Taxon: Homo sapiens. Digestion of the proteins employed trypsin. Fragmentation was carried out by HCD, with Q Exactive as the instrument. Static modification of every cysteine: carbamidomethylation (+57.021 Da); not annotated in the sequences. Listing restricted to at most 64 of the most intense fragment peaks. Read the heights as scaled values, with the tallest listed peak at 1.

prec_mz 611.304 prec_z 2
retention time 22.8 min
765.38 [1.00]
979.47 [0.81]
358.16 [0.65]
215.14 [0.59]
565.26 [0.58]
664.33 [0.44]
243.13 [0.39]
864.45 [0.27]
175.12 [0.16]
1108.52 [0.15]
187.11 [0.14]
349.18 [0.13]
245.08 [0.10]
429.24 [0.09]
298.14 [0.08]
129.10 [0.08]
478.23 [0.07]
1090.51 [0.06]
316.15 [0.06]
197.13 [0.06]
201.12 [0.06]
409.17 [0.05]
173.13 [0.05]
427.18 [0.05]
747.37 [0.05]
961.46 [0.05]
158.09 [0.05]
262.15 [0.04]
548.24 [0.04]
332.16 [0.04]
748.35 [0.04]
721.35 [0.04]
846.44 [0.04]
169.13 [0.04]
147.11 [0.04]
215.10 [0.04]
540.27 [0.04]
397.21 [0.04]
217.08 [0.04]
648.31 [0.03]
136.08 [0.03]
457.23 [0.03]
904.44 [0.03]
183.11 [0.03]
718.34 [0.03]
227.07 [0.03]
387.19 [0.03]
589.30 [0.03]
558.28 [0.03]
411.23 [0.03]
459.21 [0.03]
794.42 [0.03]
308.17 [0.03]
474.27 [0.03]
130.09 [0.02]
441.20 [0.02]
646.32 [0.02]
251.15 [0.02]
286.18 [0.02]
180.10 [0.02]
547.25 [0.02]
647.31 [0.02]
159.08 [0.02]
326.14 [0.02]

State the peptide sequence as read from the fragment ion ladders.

Precursor m/z 611.304 at 2+ works out to 1220.593 Da neutral mass.

Starting from water plus a proton (19.018), the y series reads from the C-terminus:
y1 175.12: +156.10 = R
y2 262.15: +87.03 = S
y3 349.18: +87.03 = S
y4 478.23: +129.05 = E
y5 565.26: +87.03 = S
y6 664.33: +99.07 = V
y7 765.38: +101.05 = T
y8 864.45: +99.07 = V
y9 979.47: +115.02 = a gap consistent with D
y10 1108.52: +129.05 = E
Difference between MH+ and the last y ion: 113.08 = L/I

b series read N-terminus first; origin at a proton (1.007):
b2 243.13: +242.12 = a gap consistent with E + L/I, or K + N
b3 358.16: +115.03 = a gap consistent with D
b4 457.23: +99.07 = V
b5 558.28: +101.05 = T

These singly charged ions give only part of the sequence: LE(115.03 Da)VTVSESSR. Any L could be I.

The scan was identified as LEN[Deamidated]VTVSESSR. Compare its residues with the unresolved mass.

N[Deamidated] accounts for the 115.03 gap (calc. 115.027).
Its calculated mass is 1220.588 Da, and the precursor gives 1220.593.

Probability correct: 0.99
Fragment ions: y1 +R = 175.12 | y2 +S = 262.15 | y3 +S = 349.18 | y4 +E = 478.23 | y5 +S = 565.26 | y6 +V = 664.33 | y7 +T = 765.38 | y8 +V = 864.45 | y9 +N[Deamidated] = 979.47 | y10 +E = 1108.52 | b2 +LE = 243.13 | b3 +N[Deamidated] = 358.16 | b4 +V = 457.23 | b5 +T = 558.28 | y1-NH3 = 158.09 | y3-NH3 = 332.16 | y5-H2O = 547.25 | y5-NH3 = 548.24 | y6-H2O = 646.32 | y7-H2O = 747.37 | y7-NH3 = 748.35 | y8-H2O = 846.44 | y9-H2O = 961.46 | y10-H2O = 1090.51 | b5-H2O = 540.27 | a2 = 215.14 | a4 = 429.24 | internal VT-CO = 173.13 | internal VT-H2O = 183.11 | internal VS = 187.11 | internal VT = 201.12 | internal N[Deamidated]V = 215.10 | internal SE = 217.08 | internal EN[Deamidated]-H2O = 227.07 | internal EN[Deamidated] = 245.08 | internal N[Deamidated]VT-H2O = 298.14 | internal N[Deamidated]VT = 316.15